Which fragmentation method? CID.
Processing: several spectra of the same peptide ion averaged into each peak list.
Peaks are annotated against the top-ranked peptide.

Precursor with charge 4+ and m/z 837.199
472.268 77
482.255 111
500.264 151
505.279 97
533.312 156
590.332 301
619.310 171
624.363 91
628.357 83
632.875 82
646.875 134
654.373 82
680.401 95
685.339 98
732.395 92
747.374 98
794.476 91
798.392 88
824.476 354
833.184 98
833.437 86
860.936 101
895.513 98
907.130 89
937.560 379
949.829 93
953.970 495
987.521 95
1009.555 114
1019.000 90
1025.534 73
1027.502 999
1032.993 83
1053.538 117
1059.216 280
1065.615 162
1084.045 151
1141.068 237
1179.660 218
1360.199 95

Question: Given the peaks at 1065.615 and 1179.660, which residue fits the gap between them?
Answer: A gap of 114.045 fits asparagine (N), residue mass 114.043.

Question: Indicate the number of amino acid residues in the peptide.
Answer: It has 29 residues.

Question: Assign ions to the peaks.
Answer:
y4 482.26
y5 619.31
y6 732.40
y12^2+ 747.37
y14^2+ 860.94
y16^2+ 953.97
y17^2+ 1027.50
y17^3+ 685.34
y18^2+ 1084.05
y19^2+ 1141.07
y26^3+ 1025.53
y27^3+ 1059.22
b5 500.26
b6 628.36
b8 824.48
b9 937.56
b10 1065.62
b10^2+ 533.31
b11 1179.66
b11^2+ 590.33
b12^2+ 646.88
y17-NH3^2+ 1019.00
a5 472.27

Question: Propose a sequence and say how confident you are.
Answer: GITDLKPVLQNIFGENLVEKEEFLHTFSK
Estimated confidence: 99%

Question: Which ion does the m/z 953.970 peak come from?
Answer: The ion observed at m/z 953.970 is y16^2+. It represents the last 16 residues (GENLVEKEEFLHTFSK), charge 2+.

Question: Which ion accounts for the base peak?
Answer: Ion: y17^2+. m/z: 1027.502. Corresponds to the last 17 residues (FGENLVEKEEFLHTFSK), charge 2+.

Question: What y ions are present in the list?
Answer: y4, y5, y6, y12, y14, y16, y17, y18, y19, y26 and y27.